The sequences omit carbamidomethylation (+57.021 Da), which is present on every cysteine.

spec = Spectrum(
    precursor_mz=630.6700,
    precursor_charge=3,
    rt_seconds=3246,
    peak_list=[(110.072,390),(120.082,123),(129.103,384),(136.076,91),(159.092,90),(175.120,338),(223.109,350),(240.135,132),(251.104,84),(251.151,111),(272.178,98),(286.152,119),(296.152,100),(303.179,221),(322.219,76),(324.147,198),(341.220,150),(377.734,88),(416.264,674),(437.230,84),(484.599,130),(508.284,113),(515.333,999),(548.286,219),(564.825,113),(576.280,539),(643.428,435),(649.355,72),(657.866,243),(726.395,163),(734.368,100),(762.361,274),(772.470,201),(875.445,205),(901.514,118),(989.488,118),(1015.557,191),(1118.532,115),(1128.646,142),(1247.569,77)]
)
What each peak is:
175.120 y1 +R
303.179 y2 +Q
416.264 y3 +I
515.333 y4 +V
643.428 y5 +K
322.219 y5^2
772.470 y6 +E
901.514 y7 +E
1015.557 y8 +N
508.284 y8^2
1128.646 y9 +L
564.825 y9^2
657.866 y10^2 +W
726.395 y11^2 +H
576.280 b5
762.361 b6 +W
875.445 b7 +L
989.488 b8 +N
1118.532 b9 +E
1247.569 b10 +E
286.152 y2-NH3
377.734 y6-H2O^2
649.355 y10-NH3^2
548.286 a5
734.368 a6
251.151 internal-LH
296.152 internal-HW-CO
324.147 internal-HW
341.220 internal-VIQ
437.230 internal-LHW
110.072 H immonium
159.092 W immonium
Sequences that fit:
1) (-17.03)-QDVLHWLNEEKVIQR: 0.99
PTMs: cyclisation to pyroglutamate on the N-terminus
Formula: C85H132N24O25
Monoisotopic mass: 1888.9795 Da
Share of listed intensity explained: 84%
Backbone bonds with an ion: 11 of 14
Protein's organism: Homo sapiens
Neutral mass: 1888.988 Da

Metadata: Source species: Homo sapiens. Protease for the digest: trypsin. Fragmentation was carried out by HCD.